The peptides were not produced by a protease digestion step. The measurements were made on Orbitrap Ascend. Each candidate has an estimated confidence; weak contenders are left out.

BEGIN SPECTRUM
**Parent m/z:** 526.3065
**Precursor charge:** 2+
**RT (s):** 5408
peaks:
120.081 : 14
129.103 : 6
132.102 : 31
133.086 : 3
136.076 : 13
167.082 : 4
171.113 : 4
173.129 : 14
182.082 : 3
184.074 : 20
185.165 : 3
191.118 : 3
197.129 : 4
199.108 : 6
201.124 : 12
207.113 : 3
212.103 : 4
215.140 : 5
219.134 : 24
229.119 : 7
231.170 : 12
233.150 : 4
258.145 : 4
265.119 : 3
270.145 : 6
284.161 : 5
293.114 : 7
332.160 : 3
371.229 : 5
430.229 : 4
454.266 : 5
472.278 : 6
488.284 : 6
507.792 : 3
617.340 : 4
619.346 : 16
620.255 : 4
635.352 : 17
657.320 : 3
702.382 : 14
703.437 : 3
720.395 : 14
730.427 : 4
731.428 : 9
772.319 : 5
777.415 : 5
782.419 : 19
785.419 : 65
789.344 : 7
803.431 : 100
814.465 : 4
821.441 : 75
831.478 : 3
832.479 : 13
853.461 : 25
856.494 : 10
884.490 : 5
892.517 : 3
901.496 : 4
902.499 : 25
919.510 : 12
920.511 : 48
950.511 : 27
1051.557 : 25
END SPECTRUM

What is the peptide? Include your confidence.
1. KELTFTTVL, 0.99

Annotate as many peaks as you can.
ion	m/z
y1 +L	132.102
y2 +V	231.170
b2 +KE	258.145
b3 +L	371.229
b4 +T	472.278
b5 +F	619.346
b6 +T	720.395
b7 +T	821.441
b8 +V	920.511
b4-H2O	454.266
b6-H2O	702.382
b7-H2O	803.431
b8-H2O	902.499
a8	892.517
int TV-CO	173.129
int LT-H2O	197.129
int TV	201.124
int LT	215.140
immonium F	120.081

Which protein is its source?
E3 ubiquitin-protein ligase HECTD3 (HECTD3, Q5T447), residues 666 to 674.

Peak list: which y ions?
y1 and y2.

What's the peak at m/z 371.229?
That's b3 at m/z 371.229, in other words the first 3 residues (KEL), charge 1+.

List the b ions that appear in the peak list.
b2, b3, b4, b5, b6, b7 and b8.